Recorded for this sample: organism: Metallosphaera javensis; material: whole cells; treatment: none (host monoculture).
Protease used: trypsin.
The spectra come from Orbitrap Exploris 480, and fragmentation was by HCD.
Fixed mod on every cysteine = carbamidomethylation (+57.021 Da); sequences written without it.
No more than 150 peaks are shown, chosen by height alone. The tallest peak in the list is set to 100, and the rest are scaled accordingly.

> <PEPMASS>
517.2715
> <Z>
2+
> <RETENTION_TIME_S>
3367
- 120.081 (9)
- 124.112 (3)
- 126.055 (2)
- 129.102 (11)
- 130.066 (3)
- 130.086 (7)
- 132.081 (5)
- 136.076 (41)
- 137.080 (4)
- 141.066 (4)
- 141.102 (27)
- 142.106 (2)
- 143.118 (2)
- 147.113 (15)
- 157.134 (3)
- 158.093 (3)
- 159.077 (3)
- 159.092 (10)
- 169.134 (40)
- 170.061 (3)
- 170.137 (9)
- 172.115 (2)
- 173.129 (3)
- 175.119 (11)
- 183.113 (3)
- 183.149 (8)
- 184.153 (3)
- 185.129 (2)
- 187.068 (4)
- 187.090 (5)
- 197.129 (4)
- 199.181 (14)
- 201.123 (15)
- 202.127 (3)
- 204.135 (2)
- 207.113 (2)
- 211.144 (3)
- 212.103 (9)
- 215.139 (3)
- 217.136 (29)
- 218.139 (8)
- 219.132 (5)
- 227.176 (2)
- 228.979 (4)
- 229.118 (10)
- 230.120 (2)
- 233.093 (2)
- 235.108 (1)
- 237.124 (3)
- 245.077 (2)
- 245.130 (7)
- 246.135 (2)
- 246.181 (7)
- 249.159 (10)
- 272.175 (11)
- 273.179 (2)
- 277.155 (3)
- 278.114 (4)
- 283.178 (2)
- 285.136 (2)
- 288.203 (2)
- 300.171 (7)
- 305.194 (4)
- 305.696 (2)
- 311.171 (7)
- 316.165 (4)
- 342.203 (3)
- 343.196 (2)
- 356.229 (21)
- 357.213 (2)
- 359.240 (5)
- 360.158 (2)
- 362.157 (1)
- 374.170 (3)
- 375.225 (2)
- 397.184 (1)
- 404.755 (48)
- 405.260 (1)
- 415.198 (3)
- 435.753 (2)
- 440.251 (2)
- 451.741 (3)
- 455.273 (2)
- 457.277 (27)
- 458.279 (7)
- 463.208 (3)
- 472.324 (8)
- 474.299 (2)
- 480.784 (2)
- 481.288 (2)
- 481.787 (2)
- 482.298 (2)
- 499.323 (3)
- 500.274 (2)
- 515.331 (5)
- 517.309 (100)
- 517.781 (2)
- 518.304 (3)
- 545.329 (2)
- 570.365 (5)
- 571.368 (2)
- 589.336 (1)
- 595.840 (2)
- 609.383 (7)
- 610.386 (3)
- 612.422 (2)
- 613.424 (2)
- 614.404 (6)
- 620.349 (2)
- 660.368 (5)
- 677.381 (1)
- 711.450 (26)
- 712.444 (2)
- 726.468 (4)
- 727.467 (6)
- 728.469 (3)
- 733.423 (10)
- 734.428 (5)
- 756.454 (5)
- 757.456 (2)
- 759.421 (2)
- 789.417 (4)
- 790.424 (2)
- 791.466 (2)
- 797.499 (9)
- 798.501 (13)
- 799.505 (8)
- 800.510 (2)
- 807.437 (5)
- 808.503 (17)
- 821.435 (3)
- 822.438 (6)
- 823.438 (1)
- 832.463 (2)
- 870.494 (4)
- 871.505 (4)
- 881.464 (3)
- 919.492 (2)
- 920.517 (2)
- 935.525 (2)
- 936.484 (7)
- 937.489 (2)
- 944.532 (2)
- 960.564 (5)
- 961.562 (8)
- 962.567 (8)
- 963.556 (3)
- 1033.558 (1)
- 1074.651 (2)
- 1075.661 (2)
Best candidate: PFEWVEVK [75%]
Measured neutral mass: 1032.528 Da
What each peak is: 147.113 [y1], 246.181 [y2], 375.225 [y3], 474.299 [y4], 660.368 [y5], 789.417 [y6], 936.484 [y7], 245.130 [b2], 374.170 [b3], 129.102 [y1-H2O], 130.086 [y1-NH3], 357.213 [y3-H2O], 217.136 [a2], 120.081 [imm F], 159.092 [imm W], 218.139 [a2 isotope], 246.135 [b2 isotope], 790.424 [y6 isotope], 937.489 [y7 isotope]